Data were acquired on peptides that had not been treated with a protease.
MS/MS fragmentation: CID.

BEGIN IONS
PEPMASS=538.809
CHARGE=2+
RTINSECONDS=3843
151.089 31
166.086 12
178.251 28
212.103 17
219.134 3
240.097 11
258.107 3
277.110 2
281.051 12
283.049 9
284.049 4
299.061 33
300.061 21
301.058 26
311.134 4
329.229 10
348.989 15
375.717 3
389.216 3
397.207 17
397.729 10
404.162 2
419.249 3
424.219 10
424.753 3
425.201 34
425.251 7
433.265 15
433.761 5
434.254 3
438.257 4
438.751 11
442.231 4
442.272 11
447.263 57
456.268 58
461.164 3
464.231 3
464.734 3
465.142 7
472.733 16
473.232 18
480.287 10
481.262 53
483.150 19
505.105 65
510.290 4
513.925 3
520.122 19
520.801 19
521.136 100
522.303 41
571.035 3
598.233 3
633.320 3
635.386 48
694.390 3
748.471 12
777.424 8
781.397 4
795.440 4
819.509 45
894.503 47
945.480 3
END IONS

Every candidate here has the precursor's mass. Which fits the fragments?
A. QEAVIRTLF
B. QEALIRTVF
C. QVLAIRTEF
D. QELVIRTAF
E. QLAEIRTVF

It's B: QEALIRTVF.

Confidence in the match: 99%
Identified fragments: 166.09 -> y1, 240.10 -> b2-18, 258.11 -> b2, 311.13 -> b3-18, 397.73 -> b7-18^2, 424.22 -> b4-18, 425.20 -> b4-17, 442.23 -> b4, 447.26 -> b8-18^2, 456.27 -> b8^2, 522.30 -> y4, 635.39 -> y5, 694.39 -> b6-17, 748.47 -> y6, 795.44 -> b7-17, 819.51 -> y7, 894.50 -> b8-17